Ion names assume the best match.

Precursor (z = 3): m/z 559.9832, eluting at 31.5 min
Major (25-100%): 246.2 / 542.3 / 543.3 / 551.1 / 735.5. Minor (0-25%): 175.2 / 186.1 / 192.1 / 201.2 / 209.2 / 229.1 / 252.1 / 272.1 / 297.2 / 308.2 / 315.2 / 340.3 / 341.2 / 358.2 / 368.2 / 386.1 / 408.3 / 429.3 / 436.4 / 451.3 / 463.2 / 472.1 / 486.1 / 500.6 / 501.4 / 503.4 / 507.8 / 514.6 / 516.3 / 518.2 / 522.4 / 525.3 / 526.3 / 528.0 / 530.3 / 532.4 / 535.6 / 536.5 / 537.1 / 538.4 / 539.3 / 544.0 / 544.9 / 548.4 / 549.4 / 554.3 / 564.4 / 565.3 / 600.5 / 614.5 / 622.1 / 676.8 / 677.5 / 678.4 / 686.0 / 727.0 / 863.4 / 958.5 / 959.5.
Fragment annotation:
451.3  y1 +K(tmtpro)
564.4  y2 +L
678.4  y3 +N
507.8  y6++ +AQH
622.1  y8++ +EV
686.0  y9++ +Q
735.5  y10++ +V
536.5  y11+++ +H
209.2  b2 +AH
308.2  b3 +V
436.4  b4 +Q
368.2  b7++ +EVA
863.4  b8 +Q
614.5  b11++ +HNL
554.3  parent-H2O+++
Best hit: AHVQEVAQHNLK(tmtpro)
How sure: confident
PTMs: a TMTpro tag on K12 | Molecular formula: C67[13C]7H121N21[15N]2O21 | Mass error: -0.3 ppm | Cleavages seen: 10 of 11 | Precursor neutral mass: 1676.928 Da | Stretches of unproven order: E5-V6

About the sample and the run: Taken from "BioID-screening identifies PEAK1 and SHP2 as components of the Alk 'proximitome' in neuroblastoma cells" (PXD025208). The analysed material came from Homo sapiens. Conditions of this sample: strain: neuroblastoma cell line expressing inducible ALK-BirA*; material: cells; extract: streptavidin pull-down of biotinylated proteins. Protease used: trypsin. Mass spectrometer Orbitrap Fusion Lumos, fragmentation CID. Fragment m/z values are accurate only to about 0.5.